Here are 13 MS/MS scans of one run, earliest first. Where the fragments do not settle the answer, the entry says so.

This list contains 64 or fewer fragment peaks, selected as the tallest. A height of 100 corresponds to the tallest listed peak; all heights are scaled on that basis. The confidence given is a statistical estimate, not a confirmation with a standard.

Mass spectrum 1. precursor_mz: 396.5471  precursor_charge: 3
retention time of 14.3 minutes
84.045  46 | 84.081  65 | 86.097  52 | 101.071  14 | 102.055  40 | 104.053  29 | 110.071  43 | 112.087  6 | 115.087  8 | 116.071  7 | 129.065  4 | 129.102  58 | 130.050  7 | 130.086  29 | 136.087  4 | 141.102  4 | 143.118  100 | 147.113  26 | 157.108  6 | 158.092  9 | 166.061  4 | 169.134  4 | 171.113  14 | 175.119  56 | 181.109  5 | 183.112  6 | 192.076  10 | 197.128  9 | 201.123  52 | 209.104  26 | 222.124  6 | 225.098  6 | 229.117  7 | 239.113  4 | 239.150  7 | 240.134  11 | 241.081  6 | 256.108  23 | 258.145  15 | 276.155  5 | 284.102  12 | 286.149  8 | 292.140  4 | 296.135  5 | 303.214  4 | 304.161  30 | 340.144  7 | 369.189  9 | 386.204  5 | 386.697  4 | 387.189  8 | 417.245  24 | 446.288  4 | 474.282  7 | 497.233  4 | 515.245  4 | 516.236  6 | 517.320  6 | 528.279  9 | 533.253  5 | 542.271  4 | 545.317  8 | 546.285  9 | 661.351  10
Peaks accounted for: 84.05 immonium E-H2O, 84.08 immonium K-NH3, 86.10 immonium L/I, 101.07 immonium Q, 102.06 immonium E, 129.10 y1-H2O+, 130.09 y1-NH3+, 143.12 a2+, 147.11 y1+, 171.11 b2+, 258.15 a3+, 276.16 y2+, 386.20 y6-H2O++, 386.70 y6-NH3++, 387.19 y3-H2O+, 515.25 y4-H2O+, 533.25 y4+, 661.35 y5+
Shortlist:
#1 AVDLQKQEEK - probable

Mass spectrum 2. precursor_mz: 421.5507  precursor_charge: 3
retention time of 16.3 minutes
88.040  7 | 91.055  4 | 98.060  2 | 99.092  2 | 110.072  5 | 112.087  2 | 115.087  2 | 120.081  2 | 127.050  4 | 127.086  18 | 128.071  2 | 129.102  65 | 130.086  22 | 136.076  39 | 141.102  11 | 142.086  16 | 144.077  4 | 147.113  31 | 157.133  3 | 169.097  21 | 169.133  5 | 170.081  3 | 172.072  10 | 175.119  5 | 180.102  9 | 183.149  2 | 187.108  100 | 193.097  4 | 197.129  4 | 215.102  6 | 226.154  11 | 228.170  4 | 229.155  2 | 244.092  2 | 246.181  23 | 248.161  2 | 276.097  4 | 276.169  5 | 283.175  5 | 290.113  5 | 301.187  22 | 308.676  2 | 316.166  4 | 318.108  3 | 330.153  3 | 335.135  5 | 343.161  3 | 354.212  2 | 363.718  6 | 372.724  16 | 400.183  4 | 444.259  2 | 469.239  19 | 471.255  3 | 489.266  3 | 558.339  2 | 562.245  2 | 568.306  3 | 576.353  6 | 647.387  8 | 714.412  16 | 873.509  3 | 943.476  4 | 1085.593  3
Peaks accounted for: 88.04 a1+, 129.10 y1-H2O+, 130.09 y1-NH3+, 136.08 immonium Y, 144.08 NG-CO internal, 147.11 y1+, 172.07 NG internal, 187.11 a2+, 215.10 b2+, 226.15 PK internal, 228.17 y2-H2O+, 229.16 y2-NH3+, 244.09 QD internal, 246.18 y2+, 335.14 NGY internal, 343.16 QDV internal, 354.21 PKQ internal, 469.24 PKQD internal, 471.26 y4-H2O+, 489.27 y4+, 568.31 PKQDV internal, 714.41 y6+
Shortlist:
#1 DVNGYPKQDVK - probable

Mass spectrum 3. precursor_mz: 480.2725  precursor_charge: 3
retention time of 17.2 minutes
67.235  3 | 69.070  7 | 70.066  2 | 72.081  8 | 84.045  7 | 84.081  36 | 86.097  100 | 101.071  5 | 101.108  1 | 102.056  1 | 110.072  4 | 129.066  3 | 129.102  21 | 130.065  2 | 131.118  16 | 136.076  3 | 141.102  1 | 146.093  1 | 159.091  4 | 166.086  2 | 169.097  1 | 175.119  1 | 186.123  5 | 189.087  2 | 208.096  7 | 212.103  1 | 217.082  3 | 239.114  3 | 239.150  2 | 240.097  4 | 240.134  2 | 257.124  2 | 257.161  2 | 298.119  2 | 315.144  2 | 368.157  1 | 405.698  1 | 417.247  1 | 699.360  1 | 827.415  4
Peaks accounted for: none made
Shortlist: no reliable match

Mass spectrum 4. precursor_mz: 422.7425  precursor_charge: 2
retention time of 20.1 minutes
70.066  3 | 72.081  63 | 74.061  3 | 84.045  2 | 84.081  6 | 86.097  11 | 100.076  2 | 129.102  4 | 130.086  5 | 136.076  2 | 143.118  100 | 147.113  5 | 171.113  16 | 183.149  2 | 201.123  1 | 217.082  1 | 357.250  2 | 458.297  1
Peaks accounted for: 70.07 immonium P, 72.08 immonium V, 74.06 immonium T, 84.08 immonium K-NH3, 86.10 immonium L/I, 129.10 y1-H2O+, 130.09 y1-NH3+, 143.12 a2+, 147.11 y1+, 171.11 b2+, 201.12 VT internal, 217.08 TD internal, 357.25 y3+, 458.30 y4+
Shortlist:
#1 AVTDTPIK - likely

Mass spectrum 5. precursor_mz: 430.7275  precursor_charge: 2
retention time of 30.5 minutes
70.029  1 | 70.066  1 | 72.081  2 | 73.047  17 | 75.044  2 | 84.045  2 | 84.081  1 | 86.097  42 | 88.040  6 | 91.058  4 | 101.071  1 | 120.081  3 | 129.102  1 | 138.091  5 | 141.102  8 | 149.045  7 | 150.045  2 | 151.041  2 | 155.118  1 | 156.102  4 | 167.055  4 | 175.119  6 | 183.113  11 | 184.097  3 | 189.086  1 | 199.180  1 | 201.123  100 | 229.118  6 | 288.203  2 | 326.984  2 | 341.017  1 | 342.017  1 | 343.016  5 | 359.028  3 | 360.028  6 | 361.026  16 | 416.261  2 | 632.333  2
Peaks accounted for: 84.05 immonium E-H2O, 86.10 immonium L/I, 88.04 a1+, 101.07 immonium Q, 175.12 y1+, 201.12 a2+, 229.12 b2+, 288.20 y2+, 416.26 y3+, 632.33 y5+
Shortlist:
#1 DLSEQLR - unlikely

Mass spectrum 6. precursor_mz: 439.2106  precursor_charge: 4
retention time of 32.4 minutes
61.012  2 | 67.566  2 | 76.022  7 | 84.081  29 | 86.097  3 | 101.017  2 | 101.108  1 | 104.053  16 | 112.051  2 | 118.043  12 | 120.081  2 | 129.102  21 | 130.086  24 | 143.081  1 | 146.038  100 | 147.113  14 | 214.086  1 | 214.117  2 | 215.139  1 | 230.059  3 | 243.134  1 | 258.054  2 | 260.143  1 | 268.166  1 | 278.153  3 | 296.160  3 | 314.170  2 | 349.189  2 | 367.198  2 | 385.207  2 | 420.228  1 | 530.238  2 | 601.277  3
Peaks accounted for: none made
Shortlist: no reliable match

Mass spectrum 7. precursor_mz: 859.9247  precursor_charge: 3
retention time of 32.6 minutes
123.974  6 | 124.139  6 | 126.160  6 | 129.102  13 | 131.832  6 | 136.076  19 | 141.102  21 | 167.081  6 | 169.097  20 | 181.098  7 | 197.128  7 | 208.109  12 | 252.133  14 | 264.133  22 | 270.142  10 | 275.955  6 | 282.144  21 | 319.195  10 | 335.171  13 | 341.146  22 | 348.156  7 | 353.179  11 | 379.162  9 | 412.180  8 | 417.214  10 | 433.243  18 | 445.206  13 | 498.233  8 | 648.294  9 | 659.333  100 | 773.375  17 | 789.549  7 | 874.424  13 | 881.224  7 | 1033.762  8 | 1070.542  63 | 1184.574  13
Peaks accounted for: none made
Shortlist: unknown
Several fragments fit a peptide of similar m/z: APTTYNPVTNPENATK, charge 2, m/z 859.42; its peaks: 169.10 b2+, 319.20 y3+, 433.24 y4+, 648.29 b6+, 659.33 y6+, 773.38 y7+, 874.42 y8+, 1070.54 y10+

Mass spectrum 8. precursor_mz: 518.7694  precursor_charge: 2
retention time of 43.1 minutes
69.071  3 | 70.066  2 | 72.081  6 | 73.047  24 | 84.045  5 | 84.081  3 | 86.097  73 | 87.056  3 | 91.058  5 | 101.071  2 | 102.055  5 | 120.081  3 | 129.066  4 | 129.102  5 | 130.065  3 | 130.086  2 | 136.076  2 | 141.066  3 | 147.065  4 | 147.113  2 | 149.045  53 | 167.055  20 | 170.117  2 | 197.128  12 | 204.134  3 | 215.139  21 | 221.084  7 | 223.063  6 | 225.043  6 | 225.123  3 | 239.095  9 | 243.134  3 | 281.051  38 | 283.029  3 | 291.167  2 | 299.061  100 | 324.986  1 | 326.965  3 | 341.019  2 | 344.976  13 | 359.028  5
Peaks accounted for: 84.05 immonium E-H2O, 84.08 immonium K-NH3, 86.10 immonium L/I, 87.06 immonium N, 102.06 a1+, 120.08 immonium F, 129.10 y1-H2O+, 130.09 y1-NH3+, 147.11 y1+, 204.13 y2+, 215.14 a2+, 225.12 b2-H2O+, 243.13 b2+, 291.17 y3+
Shortlist:
#1 ELIENFSGK - unlikely

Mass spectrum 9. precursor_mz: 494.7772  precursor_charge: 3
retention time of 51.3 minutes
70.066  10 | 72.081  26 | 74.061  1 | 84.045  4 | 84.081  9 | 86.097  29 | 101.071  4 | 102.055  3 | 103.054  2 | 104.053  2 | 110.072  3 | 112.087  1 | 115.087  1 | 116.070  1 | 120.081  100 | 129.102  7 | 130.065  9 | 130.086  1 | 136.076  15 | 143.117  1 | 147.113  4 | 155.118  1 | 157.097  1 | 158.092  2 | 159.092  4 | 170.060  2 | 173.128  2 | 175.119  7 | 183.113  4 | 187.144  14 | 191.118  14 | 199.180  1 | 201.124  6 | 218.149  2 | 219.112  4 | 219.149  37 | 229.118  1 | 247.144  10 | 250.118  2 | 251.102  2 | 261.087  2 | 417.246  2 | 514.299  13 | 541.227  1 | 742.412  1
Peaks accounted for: none made
Shortlist: not identified

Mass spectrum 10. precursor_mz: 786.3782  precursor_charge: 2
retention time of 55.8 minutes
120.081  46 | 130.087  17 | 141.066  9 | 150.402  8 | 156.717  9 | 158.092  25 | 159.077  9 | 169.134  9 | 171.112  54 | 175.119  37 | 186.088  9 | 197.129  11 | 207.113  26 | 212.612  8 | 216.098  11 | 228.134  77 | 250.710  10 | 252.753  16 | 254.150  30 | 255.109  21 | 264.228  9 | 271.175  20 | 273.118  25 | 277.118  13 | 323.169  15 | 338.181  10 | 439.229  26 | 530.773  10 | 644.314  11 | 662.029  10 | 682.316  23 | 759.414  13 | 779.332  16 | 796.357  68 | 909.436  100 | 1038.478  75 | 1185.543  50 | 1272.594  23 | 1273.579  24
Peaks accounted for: none made
Shortlist: no reliable match

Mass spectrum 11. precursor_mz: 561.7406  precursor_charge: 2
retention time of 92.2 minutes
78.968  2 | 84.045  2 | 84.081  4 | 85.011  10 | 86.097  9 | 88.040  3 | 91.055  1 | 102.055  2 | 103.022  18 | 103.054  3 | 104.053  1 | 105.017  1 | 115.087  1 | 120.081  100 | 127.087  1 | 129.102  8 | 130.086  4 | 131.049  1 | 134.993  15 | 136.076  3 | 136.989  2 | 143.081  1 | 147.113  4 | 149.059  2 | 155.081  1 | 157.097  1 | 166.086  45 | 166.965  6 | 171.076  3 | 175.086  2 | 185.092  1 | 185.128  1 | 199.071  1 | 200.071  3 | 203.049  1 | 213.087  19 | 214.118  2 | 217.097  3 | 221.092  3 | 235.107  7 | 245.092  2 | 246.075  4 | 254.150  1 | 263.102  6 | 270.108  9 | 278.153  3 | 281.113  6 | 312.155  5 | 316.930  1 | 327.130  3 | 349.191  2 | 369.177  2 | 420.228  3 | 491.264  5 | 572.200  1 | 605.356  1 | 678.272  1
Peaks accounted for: 88.04 immonium D, 120.08 immonium F, 127.09 GP-CO internal, 129.10 a2+, 155.08 GP internal, 157.10 b2+, 166.09 y1+, 185.09 PD-CO internal, 213.09 PD internal, 254.15 b3+, 263.10 y2-H2O+, 270.11 GPD internal, 281.11 y2+, 327.13 PDN internal, 369.18 b4+, 678.27 b7-NH3+
Shortlist:
#1 VGPDPDNFDF - likely

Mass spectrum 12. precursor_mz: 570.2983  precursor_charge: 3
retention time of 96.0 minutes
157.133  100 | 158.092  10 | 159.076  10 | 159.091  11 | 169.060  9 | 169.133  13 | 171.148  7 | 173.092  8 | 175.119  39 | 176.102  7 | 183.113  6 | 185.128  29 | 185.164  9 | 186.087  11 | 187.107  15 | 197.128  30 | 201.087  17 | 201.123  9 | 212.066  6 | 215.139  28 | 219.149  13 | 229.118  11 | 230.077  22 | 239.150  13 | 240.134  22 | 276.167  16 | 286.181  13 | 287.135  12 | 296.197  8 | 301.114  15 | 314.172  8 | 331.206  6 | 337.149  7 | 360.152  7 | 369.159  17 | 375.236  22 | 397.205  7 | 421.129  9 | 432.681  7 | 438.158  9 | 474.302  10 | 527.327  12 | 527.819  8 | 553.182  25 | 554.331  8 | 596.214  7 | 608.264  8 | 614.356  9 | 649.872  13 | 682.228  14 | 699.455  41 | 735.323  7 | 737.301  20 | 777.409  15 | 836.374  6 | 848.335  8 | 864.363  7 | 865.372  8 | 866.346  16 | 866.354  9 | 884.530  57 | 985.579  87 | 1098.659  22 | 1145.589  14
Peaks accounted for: none made
Shortlist: no peptide assigned

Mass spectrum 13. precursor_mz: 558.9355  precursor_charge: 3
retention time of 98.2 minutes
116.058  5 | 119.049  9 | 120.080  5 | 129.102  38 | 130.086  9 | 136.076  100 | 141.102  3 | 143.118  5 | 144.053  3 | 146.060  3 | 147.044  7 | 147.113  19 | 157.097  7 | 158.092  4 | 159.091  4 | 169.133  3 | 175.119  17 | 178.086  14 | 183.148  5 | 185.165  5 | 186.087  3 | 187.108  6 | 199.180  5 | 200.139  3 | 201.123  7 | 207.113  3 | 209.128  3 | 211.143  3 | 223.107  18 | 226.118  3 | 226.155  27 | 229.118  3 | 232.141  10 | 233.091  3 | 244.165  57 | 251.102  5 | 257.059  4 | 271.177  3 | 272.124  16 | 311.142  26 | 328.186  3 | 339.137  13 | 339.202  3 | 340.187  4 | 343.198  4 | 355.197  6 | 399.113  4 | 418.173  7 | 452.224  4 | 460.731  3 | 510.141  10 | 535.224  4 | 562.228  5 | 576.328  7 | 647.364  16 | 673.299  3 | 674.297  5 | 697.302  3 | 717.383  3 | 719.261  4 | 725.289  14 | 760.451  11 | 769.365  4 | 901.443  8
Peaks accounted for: none made
Shortlist: no peptide assigned

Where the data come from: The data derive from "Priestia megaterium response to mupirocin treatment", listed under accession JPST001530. The biological source of the sample is Priestia megaterium NBRC 15308 = ATCC 14581. Experimental condition: strain: NBRC 15308 (ATCC 14581). Digestion enzyme: trypsin. What were the spectra measured on? Q Exactive.